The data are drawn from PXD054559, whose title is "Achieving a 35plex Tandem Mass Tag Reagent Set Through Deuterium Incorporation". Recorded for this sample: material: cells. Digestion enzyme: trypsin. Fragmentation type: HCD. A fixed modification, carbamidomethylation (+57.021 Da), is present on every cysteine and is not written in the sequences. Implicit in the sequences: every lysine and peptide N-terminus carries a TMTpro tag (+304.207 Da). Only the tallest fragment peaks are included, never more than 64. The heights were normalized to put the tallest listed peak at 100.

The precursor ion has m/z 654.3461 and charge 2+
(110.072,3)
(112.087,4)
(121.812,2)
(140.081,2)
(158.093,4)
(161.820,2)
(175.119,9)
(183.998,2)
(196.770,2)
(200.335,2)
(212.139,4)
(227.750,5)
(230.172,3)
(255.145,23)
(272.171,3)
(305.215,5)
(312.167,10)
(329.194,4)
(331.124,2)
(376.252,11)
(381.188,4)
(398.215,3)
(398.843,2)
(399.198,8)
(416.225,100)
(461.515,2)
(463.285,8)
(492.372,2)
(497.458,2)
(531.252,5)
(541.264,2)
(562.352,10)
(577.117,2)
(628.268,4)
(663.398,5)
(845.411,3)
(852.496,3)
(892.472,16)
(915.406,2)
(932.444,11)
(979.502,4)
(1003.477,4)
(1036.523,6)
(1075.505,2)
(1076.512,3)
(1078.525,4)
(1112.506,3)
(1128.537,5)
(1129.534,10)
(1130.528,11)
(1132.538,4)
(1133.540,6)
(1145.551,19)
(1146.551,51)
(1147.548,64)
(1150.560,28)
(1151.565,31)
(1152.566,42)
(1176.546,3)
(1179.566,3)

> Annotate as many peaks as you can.
* 175.119 = y_1 +R
* 272.171 = y_2 +P
* 329.194 = y_3 +G
* 416.225 = y_4 +S
* 531.252 = y_5 +D
* 845.411 = y_8 +VTN
* 932.444 = y_9 +S
* 376.252 = b_1 +A
* 463.285 = b_2 +S
* 562.352 = b_3 +V
* 663.398 = b_4 +T
* 892.472 = b_6 +ND
* 979.502 = b_7 +S
* 1036.523 = b_8 +G
* 158.093 = y_1-NH3
* 255.145 = y_2-NH3
* 312.167 = y_3-NH3
* 398.215 = y_4-H2O
* 399.198 = y_4-NH3
* 628.268 = y_6-NH3
* 331.124 = int TND
* 112.087 = immonium R-NH3
* 305.215 = cleaved tag

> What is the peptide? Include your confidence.
ASVTNDSGPR (99%)

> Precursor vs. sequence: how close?
By calculation the m/z is 654.3474, which means an error of -1.9 ppm.

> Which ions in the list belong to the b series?
b1, b2, b3, b4, b6, b7 and b8.

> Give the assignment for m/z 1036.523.
The signal at m/z 1036.523 corresponds to b_8, namely the first 8 residues (ASVTNDSG), charge 1+.

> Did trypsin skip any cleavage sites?
None.